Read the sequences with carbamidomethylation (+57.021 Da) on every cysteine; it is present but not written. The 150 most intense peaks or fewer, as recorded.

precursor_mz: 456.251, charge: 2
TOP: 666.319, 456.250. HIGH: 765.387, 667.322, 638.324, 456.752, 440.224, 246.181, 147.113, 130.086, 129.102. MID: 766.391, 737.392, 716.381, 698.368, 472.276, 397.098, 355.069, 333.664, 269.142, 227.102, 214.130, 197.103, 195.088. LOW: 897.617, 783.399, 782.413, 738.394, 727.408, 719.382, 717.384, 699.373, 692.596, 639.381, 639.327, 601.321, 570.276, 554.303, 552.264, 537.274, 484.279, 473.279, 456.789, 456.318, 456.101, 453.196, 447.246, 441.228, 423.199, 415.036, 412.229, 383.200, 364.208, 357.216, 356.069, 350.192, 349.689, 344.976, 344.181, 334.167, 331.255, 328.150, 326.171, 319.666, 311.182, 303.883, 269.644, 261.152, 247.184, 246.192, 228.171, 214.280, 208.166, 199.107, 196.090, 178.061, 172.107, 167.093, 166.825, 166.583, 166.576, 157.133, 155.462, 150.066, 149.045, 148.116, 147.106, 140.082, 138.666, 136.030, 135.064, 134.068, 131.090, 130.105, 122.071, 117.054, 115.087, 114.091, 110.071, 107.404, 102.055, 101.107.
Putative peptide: GRPEPEVK
Confidence: near certain, 99%
Theoretical neutral mass: 910.4872 Da | Explained intensity: 85% | Bond coverage: 6 of 7 | Protein's organism: Homo sapiens | Order taken from the database: G1-R2
Marked peaks: y1 (147.113), y2 (246.181), y4 (472.276), y5 (601.321), y6 (698.368), y6 2+ (349.689), b2 (214.130), b3 (311.182), b4 (440.224), b5 (537.274), b5 2+ (269.142), b6 (666.319), b6 2+ (333.664), b7 (765.387), b7 2+ (383.200), y1-H2O (129.102), y1-NH3 (130.086), y2-H2O (228.171), y3-H2O (357.216), b2-NH3 (197.103), b4-NH3 (423.199), a4 (412.229), a6 (638.324), a7 (737.392), parent-H2O 2+ (447.246), parent 2+ (456.250), internal PE-CO (199.107), internal PE (227.102), internal PEV (326.171), internal PEPE (453.196), internal PEPEV (552.264), imm. K (101.107), imm. E (102.055), y1-H2O isotope (130.105), y1-NH3 isotope (131.090), y1 isotope (148.116), y2 isotope (247.184), b5 2+ isotope (269.644), b6 2+ isotope (334.167), y6 2+ isotope (350.192), b4 isotope (441.228), parent 2+ isotope (456.752), y4 isotope (473.279), a6 isotope (639.327), b6 isotope (667.322), y6 isotope (699.373), a7 isotope (738.394), b7 isotope (766.391)

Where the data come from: Sampled organism(s): Homo sapiens. Experimental condition: material: right atrium biopsy; clinical group: mitral valve regurgitation; fraction: 5. Proteolysis: trypsin. Setup: Q Exactive, HCD.